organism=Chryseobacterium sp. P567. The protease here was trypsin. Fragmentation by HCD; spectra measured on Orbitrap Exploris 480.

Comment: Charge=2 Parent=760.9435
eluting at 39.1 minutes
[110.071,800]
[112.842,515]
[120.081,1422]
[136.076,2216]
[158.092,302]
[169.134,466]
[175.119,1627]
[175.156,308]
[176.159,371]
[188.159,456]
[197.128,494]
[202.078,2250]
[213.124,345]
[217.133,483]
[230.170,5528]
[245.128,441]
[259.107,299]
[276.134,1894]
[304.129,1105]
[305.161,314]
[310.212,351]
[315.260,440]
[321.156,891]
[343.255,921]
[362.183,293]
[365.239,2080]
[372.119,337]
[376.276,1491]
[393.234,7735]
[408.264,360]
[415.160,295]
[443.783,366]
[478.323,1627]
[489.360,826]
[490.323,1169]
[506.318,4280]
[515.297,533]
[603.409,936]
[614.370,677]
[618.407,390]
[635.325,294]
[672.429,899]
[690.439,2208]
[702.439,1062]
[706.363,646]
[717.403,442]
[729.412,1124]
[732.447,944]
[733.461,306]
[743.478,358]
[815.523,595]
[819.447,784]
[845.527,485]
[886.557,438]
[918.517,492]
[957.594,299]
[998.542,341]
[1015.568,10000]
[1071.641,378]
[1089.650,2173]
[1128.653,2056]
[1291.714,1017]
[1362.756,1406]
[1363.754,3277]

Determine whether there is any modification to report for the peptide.
Yes, list a TMT 6/10/11-plex tag on the N-terminus.

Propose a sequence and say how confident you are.
[TMT6plex]-YIPVLAANAGFR - 99%

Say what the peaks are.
[(120.081, "immonium F"), (136.076, "immonium Y"), (158.092, "y1-NH3"), (169.134, "int PV-CO"), (175.119, "y1"), (197.128, "int PV"), (230.170, "tag ion"), (276.134, "int AGF"), (305.161, "y2-NH3"), (310.212, "int IPV"), (362.183, "y3-NH3"), (365.239, "a1"), (393.234, "b1"), (478.323, "a2"), (506.318, "b2"), (635.325, "y6"), (702.439, "b4"), (706.363, "y7"), (815.523, "b5"), (819.447, "y8"), (886.557, "b6"), (918.517, "y9"), (957.594, "b7"), (998.542, "y10-NH3"), (1015.568, "y10"), (1071.641, "b8"), (1128.653, "y11")]

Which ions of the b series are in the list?
b1, b2, b4, b5, b6, b7 and b8.

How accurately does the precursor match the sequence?
The error is +0.7 ppm relative to the theoretical m/z of 760.9430.

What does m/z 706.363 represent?
The annotation at m/z 706.363 is y7, which stands for the last 7 residues (AANAGFR), charge 1+.